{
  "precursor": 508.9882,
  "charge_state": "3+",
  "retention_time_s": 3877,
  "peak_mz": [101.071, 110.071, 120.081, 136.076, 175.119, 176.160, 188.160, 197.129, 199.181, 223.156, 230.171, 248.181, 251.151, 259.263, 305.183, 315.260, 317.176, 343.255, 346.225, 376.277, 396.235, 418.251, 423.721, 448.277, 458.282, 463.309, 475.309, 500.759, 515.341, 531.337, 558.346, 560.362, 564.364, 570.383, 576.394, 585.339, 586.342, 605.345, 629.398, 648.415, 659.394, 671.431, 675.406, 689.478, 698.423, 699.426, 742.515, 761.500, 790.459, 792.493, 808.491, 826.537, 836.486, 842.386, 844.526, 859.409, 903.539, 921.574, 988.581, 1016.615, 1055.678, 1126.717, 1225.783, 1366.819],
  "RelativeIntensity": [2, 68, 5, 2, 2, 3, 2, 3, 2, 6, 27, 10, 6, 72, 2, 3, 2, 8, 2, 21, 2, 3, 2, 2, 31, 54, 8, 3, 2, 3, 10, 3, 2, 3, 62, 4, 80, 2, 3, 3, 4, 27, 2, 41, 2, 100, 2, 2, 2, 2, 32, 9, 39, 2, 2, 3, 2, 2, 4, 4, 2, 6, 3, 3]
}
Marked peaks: 101.07 (imm(Q)), 110.07 (imm(H)), 223.16 (y2-H2O^2), 230.17 (cleaved tag), 251.15 (internal-LH), 315.26 (a1), 343.26 (b1), 376.28 (y1), 458.28 (b2), 463.31 (y2), 558.35 (a3), 576.39 (y3), 586.34 (b3), 671.43 (a4), 689.48 (y4), 699.43 (b4), 808.49 (a5), 826.54 (y5), 836.49 (b5)
Potential peptides:
1. (tmt)-IDQLHLISK(tmt), probability 0.99
PTMs: a TMT 6/10/11-plex tag on the N-terminus and a TMT 6/10/11-plex tag on K9
Elemental formula: C64[13C]8H123N15[15N]2O18
Monoisotopic mass: 1523.9441 Da
Error: -0.9 ppm
Bonds covered: 8 of 8
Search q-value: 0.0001

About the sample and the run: Species sampled: Bacillus subtilis PY79. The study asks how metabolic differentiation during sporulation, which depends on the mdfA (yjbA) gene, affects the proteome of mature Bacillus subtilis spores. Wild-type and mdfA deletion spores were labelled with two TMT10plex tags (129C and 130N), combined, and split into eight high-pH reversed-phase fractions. Experimental condition: strain: PY79; material: mature spores; extract: high pH reversed-phase peptide fraction; fraction: 6. Enzyme used for proteolysis: trypsin. The experiment used Orbitrap Fusion as its mass spectrometer.